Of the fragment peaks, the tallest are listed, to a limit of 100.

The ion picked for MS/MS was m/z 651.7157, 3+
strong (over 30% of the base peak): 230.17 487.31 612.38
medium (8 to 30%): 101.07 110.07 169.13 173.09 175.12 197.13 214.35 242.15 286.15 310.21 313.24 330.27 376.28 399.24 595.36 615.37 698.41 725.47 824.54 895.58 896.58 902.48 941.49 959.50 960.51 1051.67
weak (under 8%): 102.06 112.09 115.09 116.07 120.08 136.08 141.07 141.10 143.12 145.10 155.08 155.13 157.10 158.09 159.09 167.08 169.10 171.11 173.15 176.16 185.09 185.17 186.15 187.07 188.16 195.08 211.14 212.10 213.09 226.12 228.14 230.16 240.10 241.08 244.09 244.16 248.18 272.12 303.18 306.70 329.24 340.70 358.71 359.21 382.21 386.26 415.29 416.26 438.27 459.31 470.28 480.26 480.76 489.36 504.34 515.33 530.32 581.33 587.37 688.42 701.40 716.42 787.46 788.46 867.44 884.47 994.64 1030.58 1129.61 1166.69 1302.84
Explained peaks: 101.07 imm(Q) | 102.06 imm(E) | 112.09 imm(R-NH3) | 143.12 int(VA-CO) | 145.10 int(TA-CO) | 155.08 int(TA-H2O) | 157.10 int(GV) | 158.09 y1-NH3 | 169.13 int(PV-CO) | 171.11 int(VA) | 173.09 int(TA) | 175.12 y1 | 187.07 int(AD) | 197.13 int(PV) | 211.14 int(IP) | 228.14 int(GVA) | 230.17 whole tag | 242.15 int(LQ) | 244.09 int(ADG) | 244.16 b2^2 | 272.12 int(DGV) | 286.15 y2-NH3 | 303.18 y2 | 306.70 y5^2 | 310.21 int(VIP) | 330.27 a1 | 358.71 b4^2 | 399.24 y3-NH3 | 416.26 y3 | 438.27 int(PVLQ) | 459.31 a2 | 470.28 b2-NH3 | 480.26 b7^2 | 487.31 b2 | 515.33 y4 | 587.37 a3 | 595.36 y5-NH3 | 612.38 y5 | 615.37 b3 | 688.42 a4 | 698.41 b4-H2O | 716.42 b4 | 725.47 y6 | 787.46 b5 | 788.46 b5 13C | 824.54 y7 | 884.47 b6-H2O | 895.58 y8 | 902.48 b6 | 941.49 b7-H2O | 959.50 b7 | 960.51 b7 13C | 994.64 y9 | 1051.67 y10 | 1129.61 b9 | 1166.69 y11
Suggested sequence: K(+229.16)EQTADGVAVIPVLQR (85%); alternatively (+229.16)-KEQTADGVAVIPVLQR (15%)
The peaks do not settle the modification site.
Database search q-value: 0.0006 | Order not fixed by the main ion series: K1-E2

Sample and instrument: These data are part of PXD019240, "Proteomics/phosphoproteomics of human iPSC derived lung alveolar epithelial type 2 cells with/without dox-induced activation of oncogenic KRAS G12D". Sample species: Homo sapiens. Sample conditions: strain: iPSC line with NKX2-1 GFP and SFTPC tdTomato reporters; material: iPSC-derived alveolar epithelial type 2 cells; genotype: doxycycline-inducible KRAS G12D in AAVS1; extract: whole proteome; tmt mix: doxycycline vs vehicle. The digest was prepared with trypsin. MS used: Q Exactive HF-X. These are deconvoluted peaks, so an ion of higher charge, the precursor included, can appear at its 1+ m/z.